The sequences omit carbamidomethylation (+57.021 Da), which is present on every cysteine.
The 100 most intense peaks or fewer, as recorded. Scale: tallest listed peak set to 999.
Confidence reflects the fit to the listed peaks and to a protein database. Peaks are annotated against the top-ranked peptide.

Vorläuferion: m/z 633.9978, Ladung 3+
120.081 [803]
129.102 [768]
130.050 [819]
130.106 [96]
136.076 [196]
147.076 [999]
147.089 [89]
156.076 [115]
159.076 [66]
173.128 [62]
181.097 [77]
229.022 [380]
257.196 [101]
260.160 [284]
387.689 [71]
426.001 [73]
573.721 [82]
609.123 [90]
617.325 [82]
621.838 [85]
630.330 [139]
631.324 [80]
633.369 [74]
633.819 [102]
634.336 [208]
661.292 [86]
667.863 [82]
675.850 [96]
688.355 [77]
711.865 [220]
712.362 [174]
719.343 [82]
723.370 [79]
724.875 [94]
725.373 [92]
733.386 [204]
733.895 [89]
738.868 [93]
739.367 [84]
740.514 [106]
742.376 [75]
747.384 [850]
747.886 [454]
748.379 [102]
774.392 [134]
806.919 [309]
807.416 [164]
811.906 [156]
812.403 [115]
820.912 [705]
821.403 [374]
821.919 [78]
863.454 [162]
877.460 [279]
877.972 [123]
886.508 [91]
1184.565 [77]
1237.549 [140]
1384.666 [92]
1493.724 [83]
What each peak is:
* 147.076 = y1
* 260.160 = y2
* 257.196 = b2
* 129.102 = b2^2+
* 630.330 = b11^2+
* 711.865 = b12^2+
* 747.384 = b13^2+
* 820.912 = b14^2+
* 877.460 = b15^2+
* 130.050 = y1-NH3
* 738.868 = b13-NH3^2+
* 811.906 = b14-H2O^2+
* 120.081 = F immonium
* 136.076 = Y immonium
* 712.362 = b12^2+ M+1
* 739.367 = b13-NH3^2+ M+1
* 747.886 = b13^2+ M+1
* 812.403 = b14-H2O^2+ M+1
Top candidate: KKSVTDSIRDEYAFLQ (90%)
Modifications: none; Chemical formula: C84H134N22O28; Theoretical neutral mass: 1898.9738 Da; Error: -1.2 ppm; Intensity explained: 60%; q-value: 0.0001; Protein match: Dynamin-1-like protein (DNM1L, O00429); Position in protein: 255-270

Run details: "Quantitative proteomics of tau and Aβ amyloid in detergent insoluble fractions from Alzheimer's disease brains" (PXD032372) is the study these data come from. Taxonomy: Homo sapiens. Sample conditions: material: frontal cortex; clinical group: Alzheimer's disease. Cleaved with Lys-N. Setup: Orbitrap Eclipse, HCD.